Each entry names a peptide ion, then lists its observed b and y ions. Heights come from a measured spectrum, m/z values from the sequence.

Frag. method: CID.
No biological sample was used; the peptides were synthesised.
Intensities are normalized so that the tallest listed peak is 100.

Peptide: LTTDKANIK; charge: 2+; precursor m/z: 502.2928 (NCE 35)
147.113	2% <y1>
215.139	7% <b2>
260.197	2% <y2>
287.190	1% <y5++>
344.703	1% <y6++>
372.698	3% <b7++>
374.240	23% <y3>
395.227	30% <y7++>
429.240	2% <b8++>
431.214	6% <b4>
445.277	100% <y4>
559.309	11% <b5>
573.372	11% <y5>
630.346	4% <b6>
688.399	7% <y6>
744.389	68% <b7>
789.446	23% <y7>
857.473	8% <b8>
890.494	4% <y8>

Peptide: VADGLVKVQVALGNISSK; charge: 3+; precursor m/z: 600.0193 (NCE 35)
171.113	2% <b2>
234.145	8% <y2>
274.656	1% <y5++>
286.140	8% <b3>
303.166	2% <y6++>
321.177	13% <y3>
342.208	3% <b7++>
343.161	3% <b4>
359.708	8% <y7++>
391.742	2% <b8++>
395.227	11% <y8++>
434.261	7% <y4>
444.761	10% <y9++>
455.771	19% <b9++>
456.245	39% <b5>
505.306	26% <b10++>
508.790	7% <y10++>
540.824	59% <b11++>
548.304	39% <y5>
555.314	27% <b6>
558.325	8% <y11++>
605.325	30% <y6>
622.372	24% <y12++>
625.877	12% <b13++>
671.906	94% <y13++>
682.898	4% <b14++>
683.409	8% <b7>
718.409	65% <y7>
728.448	14% <y14++>
739.440	19% <b15++>
756.959	40% <y15++>
782.477	4% <b8>
782.956	26% <b16++>
789.446	31% <y8>
814.473	100% <y16++>
826.473	5% <b17++>
849.991	15% <y17++>
888.515	8% <y9>
910.536	11% <b9>
1009.604	5% <b10>
1080.641	6% <b11>

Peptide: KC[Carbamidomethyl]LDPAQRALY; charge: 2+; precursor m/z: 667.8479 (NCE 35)
289.133	3% <b2>
402.217	2% <b3>
485.250	2% <b8++>
517.244	51% <b4>
520.769	4% <b9++>
522.303	2% <y4>
577.311	35% <b10++>
603.800	2% <y10++>
650.362	4% <y5>
685.334	1% <b6>
813.392	1% <b7>
818.452	100% <y7>
933.479	11% <y8>
1046.563	11% <y9>
1206.594	18% <y10>

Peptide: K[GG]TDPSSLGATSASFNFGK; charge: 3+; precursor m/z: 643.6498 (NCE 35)
204.134	7% <y2>
230.114	1% <b3++>
233.126	2% <y4++>
344.193	5% <b2>
351.203	16% <y3>
385.695	1% <y7++>
422.214	5% <b7++>
429.211	3% <y8++>
450.725	17% <b8++>
459.220	9% <b3>
465.246	26% <y4>
479.735	10% <y9++>
486.243	33% <b9++>
515.254	10% <y10++>
536.767	49% <b10++>
543.764	10% <y11++>
556.273	8% <b4>
580.283	65% <b11++>
600.306	8% <y12++>
612.314	52% <y5>
615.802	59% <b12++>
643.822	1% <y13++>
659.318	43% <b13++>
687.338	4% <y14++>
699.346	100% <y6>
730.337	18% <b6>
732.852	21% <b14++>
735.865	8% <y15++>
770.383	69% <y7>
789.873	25% <b15++>
793.378	4% <y16++>
843.421	34% <b7>
857.415	47% <y8>
863.408	23% <b16++>
891.918	15% <b17++>
900.442	19% <b8>
958.463	18% <y9>
971.479	11% <b9>
1029.500	3% <y10>
1072.527	3% <b10>
1086.521	5% <y11>

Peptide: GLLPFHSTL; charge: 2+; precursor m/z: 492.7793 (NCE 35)
171.113	8% <b2>
284.197	28% <b3>
351.184	12% <y6++>
407.727	43% <y7++>
427.232	9% <b8++>
464.269	1% <y8++>
604.309	1% <y5>
665.377	1% <b6>
701.362	100% <y6>
814.446	12% <y7>
853.457	7% <b8>